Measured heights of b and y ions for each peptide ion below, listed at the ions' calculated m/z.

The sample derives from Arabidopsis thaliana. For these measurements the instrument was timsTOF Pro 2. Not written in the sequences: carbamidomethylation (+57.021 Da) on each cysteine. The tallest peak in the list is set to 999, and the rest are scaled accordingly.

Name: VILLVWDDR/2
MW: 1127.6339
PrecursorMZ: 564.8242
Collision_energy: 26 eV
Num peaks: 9
290.1459 364 y2
326.2438 434 b3
405.1729 458 y3
439.3279 210 b4
591.2521 999 y4
690.3206 537 y5
803.4046 42 y6
916.4887 794 y7
1029.5728 247 y8

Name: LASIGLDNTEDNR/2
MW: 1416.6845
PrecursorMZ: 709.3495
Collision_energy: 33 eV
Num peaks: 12
404.1888 622 y3
442.2660 377 b5
533.2314 448 y4
634.2791 355 y5
748.3220 775 y6
863.3489 666 y7
976.4330 508 y8
1033.4545 999 y9
1129.5371 344 b11
1146.5386 497 y10
1233.5706 590 y11
1304.6077 382 y12

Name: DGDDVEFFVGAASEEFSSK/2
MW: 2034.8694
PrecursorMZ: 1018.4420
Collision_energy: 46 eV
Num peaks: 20
288.0826 683 b3
321.1768 892 y3
403.1096 822 b4
468.2453 379 y4
502.1780 538 b5
631.2206 613 b6
778.2890 607 b7
813.3625 544 y7
884.3996 449 y8
925.3574 341 b8
955.4367 272 y9
1012.4582 999 y10
1024.4258 310 b9
1081.4473 645 b10
1111.5266 379 y11
1152.4844 177 b11
1258.5950 392 y12
1405.6635 190 y13
1534.7061 392 y14
1568.6387 253 b15

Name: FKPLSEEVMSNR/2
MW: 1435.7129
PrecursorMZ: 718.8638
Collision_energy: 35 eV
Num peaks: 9
276.1707 346 b2
606.3028 448 y5
735.3454 873 y6
864.3880 936 y7
930.4931 543 b8
951.4200 928 y8
1061.5336 307 b9
1064.5040 841 y9
1161.5569 999 y10

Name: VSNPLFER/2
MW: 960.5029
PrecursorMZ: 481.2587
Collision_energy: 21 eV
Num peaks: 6
301.1506 309 b3
451.2299 228 y3
564.3140 328 y4
661.3668 999 y5
775.4097 633 y6
862.4418 293 y7

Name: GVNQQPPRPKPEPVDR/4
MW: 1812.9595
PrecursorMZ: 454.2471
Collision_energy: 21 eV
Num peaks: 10
389.2143 585 y3
486.2671 424 y4
527.2573 254 b5
547.3093 745 y9++
595.8356 994 y10++
644.3621 900 y11++
708.3913 999 y12++
712.3624 269 y6
772.4206 373 y13++
840.4574 295 y7

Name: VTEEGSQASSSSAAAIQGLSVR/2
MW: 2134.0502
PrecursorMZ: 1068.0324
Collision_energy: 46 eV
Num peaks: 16
459.2086 90 b4
531.3250 810 y5
603.2620 792 b6
659.3835 963 y6
731.3206 999 b7
772.4676 495 y7
802.3577 639 b8
843.5047 495 y8
889.3898 513 b9
914.5418 567 y9
976.4218 477 b10
985.5789 720 y10
1072.6110 585 y11
1159.6429 387 y12
1246.6750 351 y13
1292.5601 81 b14

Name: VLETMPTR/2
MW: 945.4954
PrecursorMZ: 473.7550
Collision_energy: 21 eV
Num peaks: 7
342.2024 531 b3
373.2194 653 y3
443.2500 964 b4
504.2599 445 y4
605.3076 381 y5
734.3502 999 y6
847.4342 312 y7

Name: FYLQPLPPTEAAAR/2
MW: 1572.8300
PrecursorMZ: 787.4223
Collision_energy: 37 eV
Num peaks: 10
311.1390 555 b2
388.2303 856 y4
424.2231 405 b3
552.2817 542 b4
618.3206 457 y6
649.3344 588 b5
715.3734 751 y7
762.4185 522 b6
812.4261 607 y8
1022.5629 999 y10

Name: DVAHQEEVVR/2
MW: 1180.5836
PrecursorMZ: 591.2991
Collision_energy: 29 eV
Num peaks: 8
274.1874 999 y2
423.1987 293 b4
502.2984 694 y4
551.2573 323 b5
631.3409 658 y5
759.3995 371 y6
896.4584 694 y7
967.4955 144 y8

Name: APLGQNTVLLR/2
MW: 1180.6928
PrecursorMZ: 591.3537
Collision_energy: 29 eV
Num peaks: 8
288.2030 876 y2
401.2871 570 y3
581.3042 999 b6
715.4461 412 y6
843.5047 482 y7
894.5043 894 b9
900.5261 359 y8
1013.6102 666 y9

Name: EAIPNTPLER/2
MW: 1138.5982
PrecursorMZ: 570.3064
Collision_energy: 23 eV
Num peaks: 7
201.0870 645 b2
314.1711 630 b3
411.2238 280 b4
514.2984 561 y4
729.3890 655 y6
826.4418 999 y7
939.5258 423 y8

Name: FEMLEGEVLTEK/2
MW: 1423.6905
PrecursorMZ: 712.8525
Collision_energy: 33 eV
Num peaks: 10
277.1183 983 b2
408.1588 690 b3
521.2429 999 b4
707.3069 579 b6
775.4196 491 y7
836.3495 365 b7
904.4622 634 y8
1017.5463 222 y9
1148.5868 619 y10
1278.5923 87 b11

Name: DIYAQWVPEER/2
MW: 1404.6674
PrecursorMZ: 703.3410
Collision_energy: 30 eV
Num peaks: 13
229.1183 556 b2
304.1616 490 y2
392.1816 533 b3
463.2187 420 b4
530.2569 778 y4
591.2773 438 b5
629.3253 787 y5
777.3566 377 b6
815.4046 999 y6
876.4250 353 b7
943.4632 905 y7
1014.5003 363 y8
1177.5636 471 y9